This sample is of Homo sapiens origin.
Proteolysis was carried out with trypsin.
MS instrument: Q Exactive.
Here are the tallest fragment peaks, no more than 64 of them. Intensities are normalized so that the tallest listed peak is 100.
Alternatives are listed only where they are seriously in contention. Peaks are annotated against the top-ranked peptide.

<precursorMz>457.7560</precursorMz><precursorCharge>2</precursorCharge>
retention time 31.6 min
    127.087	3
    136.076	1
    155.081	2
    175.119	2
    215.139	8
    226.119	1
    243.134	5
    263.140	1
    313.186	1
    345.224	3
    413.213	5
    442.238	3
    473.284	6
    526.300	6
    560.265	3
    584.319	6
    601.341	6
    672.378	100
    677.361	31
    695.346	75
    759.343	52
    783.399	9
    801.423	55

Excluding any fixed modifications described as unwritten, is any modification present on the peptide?
Negative.

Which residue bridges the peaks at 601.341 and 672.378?
The peaks are 71.037 apart, matching alanine (A) with residue mass 71.037.

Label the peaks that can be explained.
y1 +R at 175.119 | y3 +GL at 345.224 | y4 +Q at 473.284 | y5 +Q at 601.341 | y6 +A at 672.378 | y7 +E at 801.423 | b2 +LE at 243.134 | y5-NH3 at 584.319 | a2 at 215.139

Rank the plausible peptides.
#1 LEAQQGLR (0.99)

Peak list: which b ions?
b2.

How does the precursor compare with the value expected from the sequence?
The calculated value is m/z 457.7563, and the resulting error is -0.7 ppm.

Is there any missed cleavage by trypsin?
None present.